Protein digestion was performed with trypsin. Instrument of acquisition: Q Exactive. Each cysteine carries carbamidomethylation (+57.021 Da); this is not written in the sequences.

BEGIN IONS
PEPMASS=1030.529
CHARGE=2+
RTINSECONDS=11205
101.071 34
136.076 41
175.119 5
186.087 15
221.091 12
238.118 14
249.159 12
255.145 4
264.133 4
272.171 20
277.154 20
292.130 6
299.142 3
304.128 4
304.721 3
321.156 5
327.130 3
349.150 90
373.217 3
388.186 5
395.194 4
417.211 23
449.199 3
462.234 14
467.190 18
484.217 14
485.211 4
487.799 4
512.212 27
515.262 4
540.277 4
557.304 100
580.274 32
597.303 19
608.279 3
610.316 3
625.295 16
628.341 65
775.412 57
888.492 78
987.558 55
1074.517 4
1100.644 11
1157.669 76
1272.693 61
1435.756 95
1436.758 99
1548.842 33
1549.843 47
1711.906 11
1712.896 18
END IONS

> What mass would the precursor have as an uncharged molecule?
2059.043 Da = 2 × (m/z − 1.00728).

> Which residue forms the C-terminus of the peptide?
Arginine, written R.

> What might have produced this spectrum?
YGQYLYDGLVLFAPSTPR
Assignment confidence: almost certain

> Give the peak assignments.
y5 = 557.30, y13 M+1 = 1436.76, y13 = 1435.76, b3 = 349.15, y8 = 888.49, y11 = 1157.67, y6 = 628.34, y12 = 1272.69, y7 = 775.41, y9 = 987.56, y14 M+1 = 1549.84, immonium Y = 136.08, immonium Q = 101.07, y14 = 1548.84, b4 = 512.21, y2 = 272.17, YL internal = 277.15, a5 = 597.30, y15 M+1 = 1712.90, b5 = 625.30, GQ internal = 186.09, GQYL internal = 462.23, a4 = 484.22, b2 = 221.09, YL-CO internal = 249.16, y15 = 1711.91, y10 = 1100.64, QY internal = 292.13, a3 = 321.16, y1 = 175.12, y2-NH3 = 255.15, y5-NH3 = 540.28, QY-CO internal = 264.13, y3 = 373.22, LYDG internal = 449.20

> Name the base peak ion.
The identity of the m/z 557.304 peak is y5: the last 5 residues (PSTPR), charge 1+.

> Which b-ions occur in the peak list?
b2, b3, b4 and b5.

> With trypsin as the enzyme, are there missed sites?
No, none.